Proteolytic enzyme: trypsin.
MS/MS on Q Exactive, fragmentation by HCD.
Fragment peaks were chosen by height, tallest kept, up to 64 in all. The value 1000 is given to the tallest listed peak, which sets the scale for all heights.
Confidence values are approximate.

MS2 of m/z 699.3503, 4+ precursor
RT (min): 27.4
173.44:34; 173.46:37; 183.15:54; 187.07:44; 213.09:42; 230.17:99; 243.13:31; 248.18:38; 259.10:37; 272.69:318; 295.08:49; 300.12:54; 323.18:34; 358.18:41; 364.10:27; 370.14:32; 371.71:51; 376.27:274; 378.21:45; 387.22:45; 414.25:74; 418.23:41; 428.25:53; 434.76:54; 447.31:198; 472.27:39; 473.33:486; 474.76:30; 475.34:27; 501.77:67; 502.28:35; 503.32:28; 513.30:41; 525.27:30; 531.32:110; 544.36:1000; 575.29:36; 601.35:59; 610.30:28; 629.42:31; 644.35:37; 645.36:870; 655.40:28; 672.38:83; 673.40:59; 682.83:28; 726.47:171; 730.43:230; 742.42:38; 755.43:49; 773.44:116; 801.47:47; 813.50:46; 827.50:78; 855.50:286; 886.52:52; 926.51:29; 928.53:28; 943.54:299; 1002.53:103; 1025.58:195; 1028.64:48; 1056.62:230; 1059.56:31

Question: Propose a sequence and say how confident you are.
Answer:
1. [+229.1629]-MGINPIM[+15.9949]M[+15.9949]SAGELESGNAGEPAK[+229.1629], 99%

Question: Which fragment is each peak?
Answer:
187.07  int(GE)
230.17  cleaved tag
243.13  int(EL)
259.10  int(SGN)
272.69  y3^2
295.08  int(M[+15.9949]M[+15.9949])
358.18  int(PIM[+15.9949])
376.27  y1
418.23  b2
447.31  y2
503.32  a3
531.32  b3
544.36  y3
645.36  b4
655.40  y4-H2O
673.40  y4
730.43  y5
742.42  b5
801.47  y6
827.50  a6
855.50  b6
1002.53  b7
1059.56  y9

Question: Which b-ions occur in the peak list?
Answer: b2, b3, b4, b5, b6 and b7.